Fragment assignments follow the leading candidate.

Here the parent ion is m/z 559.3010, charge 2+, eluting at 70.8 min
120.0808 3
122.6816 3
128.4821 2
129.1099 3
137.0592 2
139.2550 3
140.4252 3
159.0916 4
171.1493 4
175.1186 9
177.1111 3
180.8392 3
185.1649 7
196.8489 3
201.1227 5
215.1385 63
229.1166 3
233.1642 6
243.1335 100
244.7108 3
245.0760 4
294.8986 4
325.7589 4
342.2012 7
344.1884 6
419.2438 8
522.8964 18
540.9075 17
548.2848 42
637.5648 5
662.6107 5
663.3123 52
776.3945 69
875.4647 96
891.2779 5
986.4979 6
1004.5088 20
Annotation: y1 (175.1186), y3 (419.2438), y4 (548.2848), y5 (663.3123), y6 (776.3945), y7 (875.4647), y8 (1004.5088), b2 (243.1335), b3 (342.2012), y8-H2O (986.4979), a2 (215.1385), internal-EV-CO (201.1227), internal-EV (229.1166), internal-DE (245.0760)
Likeliest peptide: LEVLDEMIR (99%)
Molecular formula: C48H84N12O16S
Matched intensity: 80%
Backbone bonds with an ion: 7 of 8
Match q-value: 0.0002
Species: Candidatus Thiodictyon
Measured neutral mass: 1116.587 Da
Residues the ladder does not order: M7-I8

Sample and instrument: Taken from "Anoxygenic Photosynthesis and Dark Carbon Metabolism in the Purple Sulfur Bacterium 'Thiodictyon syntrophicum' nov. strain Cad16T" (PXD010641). Sample species: Candidatus Thiodictyon syntrophicum str. Cad16. The peptides come from proteins digested with trypsin. The mass spectrometer used was Q Exactive, with HCD as the fragmentation method.